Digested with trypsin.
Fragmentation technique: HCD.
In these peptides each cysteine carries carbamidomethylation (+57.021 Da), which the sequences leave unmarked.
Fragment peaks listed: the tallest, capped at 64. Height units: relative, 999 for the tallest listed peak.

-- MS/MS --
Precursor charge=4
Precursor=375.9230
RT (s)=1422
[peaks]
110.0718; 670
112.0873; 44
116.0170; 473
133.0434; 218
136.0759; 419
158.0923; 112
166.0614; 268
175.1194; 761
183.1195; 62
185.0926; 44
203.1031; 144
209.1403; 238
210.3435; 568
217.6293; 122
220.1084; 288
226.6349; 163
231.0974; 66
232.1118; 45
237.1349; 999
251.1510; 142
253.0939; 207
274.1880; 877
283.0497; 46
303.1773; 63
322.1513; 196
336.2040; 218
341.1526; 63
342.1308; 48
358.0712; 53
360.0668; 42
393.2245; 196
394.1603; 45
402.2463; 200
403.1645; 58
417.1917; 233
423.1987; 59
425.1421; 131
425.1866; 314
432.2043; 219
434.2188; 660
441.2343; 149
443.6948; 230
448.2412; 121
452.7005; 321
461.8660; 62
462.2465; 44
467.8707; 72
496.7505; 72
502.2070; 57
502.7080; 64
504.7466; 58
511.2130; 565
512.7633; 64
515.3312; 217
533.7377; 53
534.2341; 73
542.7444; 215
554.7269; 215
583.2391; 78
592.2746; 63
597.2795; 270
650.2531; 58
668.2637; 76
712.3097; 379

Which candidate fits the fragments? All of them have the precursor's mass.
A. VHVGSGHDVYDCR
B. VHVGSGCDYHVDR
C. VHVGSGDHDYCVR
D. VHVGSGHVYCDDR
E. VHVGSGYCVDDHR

The peptide is VHVGSGDHDYCVR (C). Ion types: b and y; matched: 9 for A, 8 for B, 15 for C, 8 for D and 8 for E.

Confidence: confident
Peak labels: Imm-H 110.07, Imm-R-17 112.09, Imm-C(cam) 133.04, Imm-Y 136.08, y1-17 158.09, y1 175.12, a2 209.14, b2 237.13, internal DH 253.09, y2 274.19, b3 336.20, b4 393.22, y3-17 417.19, internal GDHD 425.14, y6(2+) 425.19, y3 434.22, b9-18(2+) 443.69, b9(2+) 452.70, b5-18 462.25, y12(3+) 467.87, y8-18(2+) 502.21, y8-18(2+)+i 502.71, y8(2+) 511.21, b10(2+) 534.23, y9(2+) 554.73, y10(2+) 583.24, y4 597.28, y5 712.31